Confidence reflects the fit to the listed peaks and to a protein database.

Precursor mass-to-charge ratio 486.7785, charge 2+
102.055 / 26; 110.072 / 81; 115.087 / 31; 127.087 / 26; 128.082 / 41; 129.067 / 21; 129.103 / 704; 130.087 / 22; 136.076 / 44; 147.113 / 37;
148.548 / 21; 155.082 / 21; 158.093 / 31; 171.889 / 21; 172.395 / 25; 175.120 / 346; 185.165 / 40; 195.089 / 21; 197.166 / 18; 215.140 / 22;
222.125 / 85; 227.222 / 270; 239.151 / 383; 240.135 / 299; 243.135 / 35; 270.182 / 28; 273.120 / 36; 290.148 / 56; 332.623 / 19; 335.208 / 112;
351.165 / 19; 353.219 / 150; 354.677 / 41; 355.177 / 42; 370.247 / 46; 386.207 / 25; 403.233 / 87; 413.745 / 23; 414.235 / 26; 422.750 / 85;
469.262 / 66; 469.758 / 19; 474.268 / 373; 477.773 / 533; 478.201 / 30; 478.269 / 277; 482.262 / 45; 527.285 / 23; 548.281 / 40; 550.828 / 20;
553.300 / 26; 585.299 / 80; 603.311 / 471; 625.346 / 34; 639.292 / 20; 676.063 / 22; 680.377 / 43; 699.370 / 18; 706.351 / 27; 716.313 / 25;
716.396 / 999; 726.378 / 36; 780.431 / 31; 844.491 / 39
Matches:
1. QKLEALDR [very high]
Modifications: none
Formula: C41H73N13O14
Matched intensity: 68%
Bond coverage: 7 of 7
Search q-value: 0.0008
Organism: Danio rerio
Observed mass: 971.542 Da
Stretches of unproven order: none
Annotated peaks:
102.055 / 26 (immonium E); 110.072 / 81 (unknown); 115.087 / 31 (unknown); 127.087 / 26 (unknown); 128.082 / 41 (unknown); 129.067 / 21 (unknown); 129.103 / 704 (unknown); 130.087 / 22 (unknown); 136.076 / 44 (unknown); 147.113 / 37 (unknown);
148.548 / 21 (unknown); 155.082 / 21 (unknown); 158.093 / 31 (y1-NH3); 171.889 / 21 (unknown); 172.395 / 25 (unknown); 175.120 / 346 (y1); 185.165 / 40 (unknown); 195.089 / 21 (unknown); 197.166 / 18 (unknown); 215.140 / 22 (internal-LE-CO);
222.125 / 85 (unknown); 227.222 / 270 (unknown); 239.151 / 383 (b2-H2O); 240.135 / 299 (b2-NH3); 243.135 / 35 (internal-LE); 270.182 / 28 (unknown); 273.120 / 36 (y2-NH3); 290.148 / 56 (y2); 332.623 / 19 (unknown); 335.208 / 112 (unknown);
351.165 / 19 (unknown); 353.219 / 150 (b3-NH3); 354.677 / 41 (unknown); 355.177 / 42 (unknown); 370.247 / 46 (b3); 386.207 / 25 (y3-NH3); 403.233 / 87 (y3); 413.745 / 23 (y7-H2O++); 414.235 / 26 (y7-NH3++); 422.750 / 85 (y7++);
469.262 / 66 (unknown); 469.758 / 19 (unknown); 474.268 / 373 (y4); 477.773 / 533 (parent-H2O++); 478.201 / 30 (unknown); 478.269 / 277 (parent-NH3++); 482.262 / 45 (b4-NH3); 527.285 / 23 (unknown); 548.281 / 40 (unknown); 550.828 / 20 (unknown);
553.300 / 26 (b5-NH3); 585.299 / 80 (y5-H2O); 603.311 / 471 (y5); 625.346 / 34 (unknown); 639.292 / 20 (unknown); 676.063 / 22 (unknown); 680.377 / 43 (unknown); 699.370 / 18 (y6-NH3); 706.351 / 27 (unknown); 716.313 / 25 (unknown);
716.396 / 999 (y6); 726.378 / 36 (unknown); 780.431 / 31 (b7-H2O); 844.491 / 39 (y7)

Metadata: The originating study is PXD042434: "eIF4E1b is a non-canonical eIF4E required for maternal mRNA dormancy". Biological source: Danio rerio. Enzymatic digestion was performed using trypsin. Fragment ions were generated by HCD.